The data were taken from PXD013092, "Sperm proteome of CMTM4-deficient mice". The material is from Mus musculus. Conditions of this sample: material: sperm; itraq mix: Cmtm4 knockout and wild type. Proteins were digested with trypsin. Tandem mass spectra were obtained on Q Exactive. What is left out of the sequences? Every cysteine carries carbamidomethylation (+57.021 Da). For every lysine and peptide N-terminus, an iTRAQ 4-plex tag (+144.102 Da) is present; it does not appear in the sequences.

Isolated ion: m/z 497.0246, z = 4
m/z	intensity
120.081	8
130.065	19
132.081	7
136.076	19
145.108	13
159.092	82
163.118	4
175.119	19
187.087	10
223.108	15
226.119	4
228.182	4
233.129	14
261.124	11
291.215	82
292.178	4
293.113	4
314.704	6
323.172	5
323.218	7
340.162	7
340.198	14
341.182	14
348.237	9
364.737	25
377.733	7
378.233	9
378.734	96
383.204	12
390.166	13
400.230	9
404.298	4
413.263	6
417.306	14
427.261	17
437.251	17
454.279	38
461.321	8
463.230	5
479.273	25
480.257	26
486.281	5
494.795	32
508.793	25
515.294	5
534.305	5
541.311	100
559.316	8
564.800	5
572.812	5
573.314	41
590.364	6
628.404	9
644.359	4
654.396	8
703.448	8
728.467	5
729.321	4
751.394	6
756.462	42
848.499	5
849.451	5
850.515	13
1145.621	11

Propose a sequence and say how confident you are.
KPNQPYEWISYK 99%

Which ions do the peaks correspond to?
291.215 y1, 454.279 y2, 541.311 y3, 654.396 y4, 417.306 b1, 628.404 b3, 314.704 b3++, 756.462 b4, 378.734 b4++, 427.261 b5++, 508.793 b6++, 1145.621 b7, 573.314 b7++, 437.251 y2-NH3, 564.800 b7-NH3++, 728.467 a4, 226.119 int QP, 233.129 int PY-CO, 261.124 int PY, 293.113 int YE, 340.162 int PNQ, 390.166 int PYE, 729.321 int PNQPYE, 136.076 immonium Y, 159.092 immonium W, 145.108 tag ion

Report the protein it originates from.
Long-chain-fatty-acid--CoA ligase 1 (Acsl1, P41216), residues 114 to 125.

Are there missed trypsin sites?
Missed sites: 0.

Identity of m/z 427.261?
The peak at m/z 427.261 is assigned to b5++, which represents the first 5 residues (KPNQP), charge 2+.